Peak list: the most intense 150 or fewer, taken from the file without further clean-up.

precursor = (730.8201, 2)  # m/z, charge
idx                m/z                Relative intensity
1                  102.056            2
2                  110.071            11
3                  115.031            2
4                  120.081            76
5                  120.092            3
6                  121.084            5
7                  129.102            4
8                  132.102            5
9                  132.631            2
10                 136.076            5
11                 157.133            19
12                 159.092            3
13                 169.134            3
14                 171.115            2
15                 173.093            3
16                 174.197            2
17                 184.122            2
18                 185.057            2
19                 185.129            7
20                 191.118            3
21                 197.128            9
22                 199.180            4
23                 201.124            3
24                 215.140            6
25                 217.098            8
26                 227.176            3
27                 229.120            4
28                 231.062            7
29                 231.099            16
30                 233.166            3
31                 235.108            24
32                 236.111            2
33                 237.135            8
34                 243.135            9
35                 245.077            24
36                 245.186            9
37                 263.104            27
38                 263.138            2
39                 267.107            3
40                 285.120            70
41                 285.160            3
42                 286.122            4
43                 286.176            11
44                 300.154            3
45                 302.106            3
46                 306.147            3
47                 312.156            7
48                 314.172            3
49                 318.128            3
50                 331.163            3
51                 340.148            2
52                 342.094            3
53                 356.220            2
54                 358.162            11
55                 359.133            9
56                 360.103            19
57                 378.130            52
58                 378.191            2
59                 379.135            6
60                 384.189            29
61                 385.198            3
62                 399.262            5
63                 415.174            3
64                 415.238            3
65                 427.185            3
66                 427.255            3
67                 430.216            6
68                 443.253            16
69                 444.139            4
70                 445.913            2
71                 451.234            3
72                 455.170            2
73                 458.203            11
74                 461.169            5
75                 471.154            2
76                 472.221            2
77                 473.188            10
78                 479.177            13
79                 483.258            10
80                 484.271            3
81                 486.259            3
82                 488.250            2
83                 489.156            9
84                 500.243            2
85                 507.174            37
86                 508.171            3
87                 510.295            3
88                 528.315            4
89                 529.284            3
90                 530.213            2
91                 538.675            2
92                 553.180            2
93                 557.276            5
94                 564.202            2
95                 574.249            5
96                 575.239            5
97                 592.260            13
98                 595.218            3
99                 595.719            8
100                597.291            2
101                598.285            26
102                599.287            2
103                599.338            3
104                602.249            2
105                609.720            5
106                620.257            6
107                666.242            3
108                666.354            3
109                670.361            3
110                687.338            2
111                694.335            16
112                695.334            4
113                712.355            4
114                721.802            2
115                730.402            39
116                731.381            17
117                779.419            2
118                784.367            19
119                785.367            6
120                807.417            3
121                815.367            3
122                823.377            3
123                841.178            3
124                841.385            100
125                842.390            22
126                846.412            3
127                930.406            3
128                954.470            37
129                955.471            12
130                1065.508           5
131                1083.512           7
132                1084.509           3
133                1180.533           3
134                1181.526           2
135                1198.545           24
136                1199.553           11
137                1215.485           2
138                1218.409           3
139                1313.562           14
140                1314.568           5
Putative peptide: FDDELGWDVVHE
Confidence in the match: 99%
PTMs: none | Chemical formula: C66H89N15O23 | Precursor error: +0.0 ppm | Cleavages seen: 9 of 11 | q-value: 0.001 | Protein: Flavorubredoxin (SAMN02745219_01640, A0A1M6G5M6) | Location: 175-186 | Precursor neutral mass: 1459.626 Da | Specificity: one end was not made by the enzyme | Stretches of unproven order: F1-D2, H11-E12
Labelled peaks:
| m/z | ion |
|---|---|
| 102.056 | imm E |
| 110.071 | imm H |
| 120.081 | imm F |
| 121.084 | imm F isotope |
| 159.092 | imm W |
| 171.115 | int. LG |
| 215.140 | int. EL-CO |
| 231.062 | int. DD |
| 235.108 | a(2)+ |
| 236.111 | a(2)+ isotope |
| 237.135 | int. VH |
| 243.135 | int. EL |
| 245.077 | int. DE |
| 263.104 | b(2)+ |
| 267.107 | y(2)-H2O+ |
| 285.120 | y(2)+ |
| 286.122 | y(2)+ isotope |
| 300.154 | int. ELG |
| 314.172 | int. DVV |
| 342.094 | int. DDE-H2O |
| 358.162 | int. DEL |
| 359.133 | int. GWD |
| 360.103 | int. DDE |
| 378.130 | b(3)+ |
| 379.135 | b(3)+ isotope |
| 384.189 | y(3)+ |
| 451.234 | int. DVVH |
| 458.203 | int. GWDV |
| 472.221 | int. LGWD |
| 473.188 | int. DDEL |
| 479.177 | a(4)+ |
| 483.258 | y(4)+ |
| 507.174 | b(4)+ |
| 592.260 | a(5)+ |
| 598.285 | y(5)+ |
| 599.287 | y(5)+ isotope |
| 602.249 | b(5)-H2O+ |
| 620.257 | b(5)+ |
| 784.367 | y(6)+ |
| 785.367 | y(6)+ isotope |
| 823.377 | y(7)-H2O+ |
| 841.385 | y(7)+ |
| 842.390 | y(7)+ isotope |
| 954.470 | y(8)+ |
| 955.471 | y(8)+ isotope |
| 1065.508 | y(9)-H2O+ |
| 1083.512 | y(9)+ |
| 1084.509 | y(9)+ isotope |
| 1180.533 | y(10)-H2O+ |
| 1181.526 | y(10)-H2O+ isotope |
| 1198.545 | y(10)+ |
| 1199.553 | y(10)+ isotope |

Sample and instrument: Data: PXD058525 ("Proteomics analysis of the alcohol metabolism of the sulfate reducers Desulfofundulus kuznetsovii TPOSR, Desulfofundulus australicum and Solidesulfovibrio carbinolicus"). The sample: organism: Desulfofundulus kuznetsovii; strain: TPOSR; material: cells; genotype: wild type; treatment: electron donor: lactate (control); dose: 20 mM; time: mid-exponential phase; setting: 55 °C. Digestion: trypsin. The peptide ions were fragmented by HCD; the mass spectrometer was Orbitrap Exploris 480.